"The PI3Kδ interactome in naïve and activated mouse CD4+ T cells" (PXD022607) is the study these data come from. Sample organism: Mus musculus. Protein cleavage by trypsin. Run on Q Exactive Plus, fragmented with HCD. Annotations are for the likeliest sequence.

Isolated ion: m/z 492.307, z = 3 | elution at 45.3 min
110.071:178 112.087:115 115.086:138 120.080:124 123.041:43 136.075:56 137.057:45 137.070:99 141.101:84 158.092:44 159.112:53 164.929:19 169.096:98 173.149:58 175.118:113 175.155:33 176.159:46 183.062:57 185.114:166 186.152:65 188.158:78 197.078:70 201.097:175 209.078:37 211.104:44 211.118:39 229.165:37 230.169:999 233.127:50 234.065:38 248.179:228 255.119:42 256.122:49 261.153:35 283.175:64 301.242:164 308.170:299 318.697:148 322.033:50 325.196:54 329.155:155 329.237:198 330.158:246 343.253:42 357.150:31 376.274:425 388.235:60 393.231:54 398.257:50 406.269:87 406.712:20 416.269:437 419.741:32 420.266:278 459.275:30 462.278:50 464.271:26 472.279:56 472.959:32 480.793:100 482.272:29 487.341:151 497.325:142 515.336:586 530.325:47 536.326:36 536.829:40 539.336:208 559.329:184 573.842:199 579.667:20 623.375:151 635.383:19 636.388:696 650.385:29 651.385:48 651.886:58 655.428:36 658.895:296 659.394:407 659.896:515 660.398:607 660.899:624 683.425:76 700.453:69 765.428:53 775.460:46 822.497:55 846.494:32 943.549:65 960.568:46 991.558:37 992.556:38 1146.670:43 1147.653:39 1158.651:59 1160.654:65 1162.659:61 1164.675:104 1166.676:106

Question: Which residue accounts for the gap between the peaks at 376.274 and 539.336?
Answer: The gap equals 163.062 and corresponds to tyrosine (Y), which has a residue mass of 163.063.

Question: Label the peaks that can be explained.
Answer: 376.274 is y1 +K(tmt), 539.336 is y2 +Y, 636.388 is y3 +P, 318.697 is y3 2+, 480.793 is y6 2+ +PAR, 530.325 is y7 2+ +V, 1146.670 is y8 +S, 573.842 is y8 2+, 329.237 is b1 +(tmt)-V, 416.269 is b2 +S, 515.336 is b3 +V, 683.425 is b5 +PA, 420.266 is b6 2+ +R, 775.460 is y4-NH3, 388.235 is y4-NH3 2+, 846.494 is y5-NH3, 943.549 is y6-NH3, 472.279 is y6-NH3 2+, 398.257 is b2-H2O, 497.325 is b3-H2O, 822.497 is b6-NH3, 301.242 is a1, 487.341 is a3, 655.428 is a5, 325.196 is internal-PAR, 112.087 is Imm-R-NH3, 136.075 is Imm-Y, 230.169 is cleaved tag

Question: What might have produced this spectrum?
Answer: (tmt)-VSVPARPYK(tmt) (almost certain, 99%)

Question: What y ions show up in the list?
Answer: y1, y2, y3, y6, y7 and y8.